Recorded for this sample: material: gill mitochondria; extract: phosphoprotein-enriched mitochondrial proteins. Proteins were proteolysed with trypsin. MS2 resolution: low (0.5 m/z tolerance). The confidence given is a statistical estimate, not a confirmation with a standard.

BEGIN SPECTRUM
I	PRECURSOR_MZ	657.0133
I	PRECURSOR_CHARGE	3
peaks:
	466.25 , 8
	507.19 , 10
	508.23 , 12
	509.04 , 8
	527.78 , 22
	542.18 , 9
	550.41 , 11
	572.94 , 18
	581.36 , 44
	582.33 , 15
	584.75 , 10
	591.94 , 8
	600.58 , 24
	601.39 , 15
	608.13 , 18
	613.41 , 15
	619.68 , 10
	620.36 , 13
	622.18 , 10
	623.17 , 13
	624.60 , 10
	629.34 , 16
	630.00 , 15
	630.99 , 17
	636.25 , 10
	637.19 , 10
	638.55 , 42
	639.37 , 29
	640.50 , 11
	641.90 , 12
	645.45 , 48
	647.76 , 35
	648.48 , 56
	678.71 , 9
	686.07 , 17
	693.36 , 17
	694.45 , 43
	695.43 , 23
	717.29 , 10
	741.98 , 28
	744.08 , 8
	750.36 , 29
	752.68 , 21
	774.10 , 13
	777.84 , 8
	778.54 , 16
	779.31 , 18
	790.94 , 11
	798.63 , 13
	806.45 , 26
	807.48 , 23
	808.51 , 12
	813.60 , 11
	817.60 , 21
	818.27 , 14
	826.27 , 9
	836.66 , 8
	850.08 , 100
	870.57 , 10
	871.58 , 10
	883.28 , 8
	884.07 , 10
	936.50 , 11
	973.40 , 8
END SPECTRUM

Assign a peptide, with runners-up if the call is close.
KLGTAAIGGTYELIDFDGK (0.99)

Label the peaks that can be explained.
  581.36 y5
  694.45 y6
  638.55 b13++
  695.43 y6 M+1
  752.68 b15++
  629.34 y11++ or b13-H2O++
  582.33 y5 M+1
  550.41 y9++
  936.50 y8
  870.57 b10
  826.27 b16++
  466.25 y4
  591.94 y10-H2O++